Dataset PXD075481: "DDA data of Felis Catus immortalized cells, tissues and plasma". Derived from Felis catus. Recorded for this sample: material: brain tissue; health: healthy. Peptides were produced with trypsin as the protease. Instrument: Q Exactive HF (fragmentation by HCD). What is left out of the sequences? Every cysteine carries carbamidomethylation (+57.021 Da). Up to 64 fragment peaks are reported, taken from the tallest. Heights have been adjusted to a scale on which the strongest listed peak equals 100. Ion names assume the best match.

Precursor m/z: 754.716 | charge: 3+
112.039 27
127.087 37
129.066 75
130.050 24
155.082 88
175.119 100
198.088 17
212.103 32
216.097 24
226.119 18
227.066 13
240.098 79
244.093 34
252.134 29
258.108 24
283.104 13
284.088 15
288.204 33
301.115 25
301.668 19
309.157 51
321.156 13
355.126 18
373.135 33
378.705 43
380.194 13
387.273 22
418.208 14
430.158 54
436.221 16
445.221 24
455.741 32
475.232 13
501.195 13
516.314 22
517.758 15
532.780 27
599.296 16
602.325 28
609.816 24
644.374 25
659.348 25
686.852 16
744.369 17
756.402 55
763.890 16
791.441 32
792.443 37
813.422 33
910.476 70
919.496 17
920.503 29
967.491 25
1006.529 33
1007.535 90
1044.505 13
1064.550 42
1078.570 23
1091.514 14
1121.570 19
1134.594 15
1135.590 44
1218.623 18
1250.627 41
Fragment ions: b2-H2O = 155.08, y1 = 175.12, int. GPG = 212.10, b3-H2O = 226.12, int. GPP = 252.13, y6²⁺ = 301.67, int. GPPG = 309.16, y8²⁺ = 378.71, b5-H2O = 380.19, int. PPGPS = 436.22, y10²⁺ = 455.74, y12²⁺ = 532.78, y6 = 602.33, y14²⁺ = 609.82, y7 = 659.35, y16²⁺ = 686.85, y8 = 756.40, y18²⁺ = 763.89, y9 = 813.42, y10 = 910.48, y11 = 967.49, b13 = 1044.51, y12 = 1064.55, y13 = 1121.57, y14 = 1218.62
Assignment: ATAGPPGPSPGPGPGPGPGPGPGSVSR - 0.90
Mods: none | Calculated mass: 2261.1189 Da | Bonds covered: 12 of 26 | Protein: Zinc finger piccolo-type domain-containing protein (BSN, A0ABI7ZKT6) | Neutral mass: 2261.126 Da | Order not fixed by the main ion series: A1-S9, P10-G11, P12-G13, P22-S26